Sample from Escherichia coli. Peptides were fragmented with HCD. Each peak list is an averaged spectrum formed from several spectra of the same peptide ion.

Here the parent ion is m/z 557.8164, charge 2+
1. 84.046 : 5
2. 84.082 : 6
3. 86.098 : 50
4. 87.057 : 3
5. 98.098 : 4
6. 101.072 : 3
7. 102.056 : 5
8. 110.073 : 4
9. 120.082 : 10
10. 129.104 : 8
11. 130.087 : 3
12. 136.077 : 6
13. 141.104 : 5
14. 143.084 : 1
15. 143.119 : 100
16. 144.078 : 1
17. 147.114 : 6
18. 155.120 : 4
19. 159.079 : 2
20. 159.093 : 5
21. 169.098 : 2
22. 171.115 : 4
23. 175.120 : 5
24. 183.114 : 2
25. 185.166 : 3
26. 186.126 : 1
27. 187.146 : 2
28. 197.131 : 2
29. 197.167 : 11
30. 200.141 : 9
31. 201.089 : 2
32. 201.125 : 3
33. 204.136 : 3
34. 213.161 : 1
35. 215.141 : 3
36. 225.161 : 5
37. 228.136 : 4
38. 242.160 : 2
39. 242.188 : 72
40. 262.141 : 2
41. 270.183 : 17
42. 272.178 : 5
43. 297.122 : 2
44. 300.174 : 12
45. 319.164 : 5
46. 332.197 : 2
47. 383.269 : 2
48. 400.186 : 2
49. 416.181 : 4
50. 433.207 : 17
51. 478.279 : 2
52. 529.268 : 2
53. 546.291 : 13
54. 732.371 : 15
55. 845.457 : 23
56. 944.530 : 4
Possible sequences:
1) [Carbamidomethyl]-LVIWINGDK | 0.99
Explained intensity: 80%
Bonds covered: 8 of 8
Protein's organism: Escherichia coli
Order not shown by the fragments: none
Peak assignments:
imm. K-NH3	84.082
imm. L/I	86.098
imm. N	87.057
y1-H2O	129.104
y1-NH3	130.087
a1	143.119
y1	147.114
imm. W	159.093
b1	171.115
int VI-CO	185.166
int IN-CO	200.141
int VI	213.161
int IN	228.136
a2	242.188
y2	262.141
b2	270.183
int IW-CO	272.178
int IW	300.174
y3	319.164
b3	383.269
int INGD	400.186
y4-NH3	416.181
y4	433.207
y5-NH3	529.268
y5	546.291
y6	732.371
y7	845.457
y8	944.530